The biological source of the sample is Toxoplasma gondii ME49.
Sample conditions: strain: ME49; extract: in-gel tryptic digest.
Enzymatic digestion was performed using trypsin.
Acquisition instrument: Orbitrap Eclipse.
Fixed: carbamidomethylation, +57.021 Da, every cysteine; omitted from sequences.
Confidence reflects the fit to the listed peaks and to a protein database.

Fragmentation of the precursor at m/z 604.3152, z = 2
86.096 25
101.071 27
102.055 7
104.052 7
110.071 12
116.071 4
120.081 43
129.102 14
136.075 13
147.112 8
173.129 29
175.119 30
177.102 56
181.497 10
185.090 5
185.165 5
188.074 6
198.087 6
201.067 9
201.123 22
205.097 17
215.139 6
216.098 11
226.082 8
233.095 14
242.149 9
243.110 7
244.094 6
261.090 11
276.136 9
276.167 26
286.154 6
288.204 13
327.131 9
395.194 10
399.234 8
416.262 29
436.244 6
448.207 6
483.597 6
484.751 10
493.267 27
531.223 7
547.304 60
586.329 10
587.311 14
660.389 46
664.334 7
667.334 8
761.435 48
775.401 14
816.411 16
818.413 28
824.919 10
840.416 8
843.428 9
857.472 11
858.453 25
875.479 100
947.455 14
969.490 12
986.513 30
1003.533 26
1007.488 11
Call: GFQNTLMQLR
P(correct): 99%
Explained intensity: 62%; Cleavages seen: 8 of 9; Species: Toxoplasma gondii; Order not fixed by the main ion series: G1-F2
Annotation: 875.48 = y7 | 547.30 = y4 | 177.10 = a2 | 761.44 = y6 | 660.39 = y5 | 120.08 = F immonium | 986.51 = y8-NH3 | 175.12 = y1 | 416.26 = y3 | 493.27 = y8-H2O 2+ | 101.07 = Q immonium | 1003.53 = y8 | 858.45 = y7-NH3 | 86.10 = L/I immonium | 205.10 = b2 | 288.20 = y2 | 857.47 = y7-H2O | 216.10 = internal NT | 276.14 = internal FQ | 242.15 = internal QL | 399.23 = y3-NH3 | 243.11 = internal QN | 104.05 = M immonium | 531.22 = b5-NH3 | 198.09 = internal NT-H2O | 215.14 = internal TL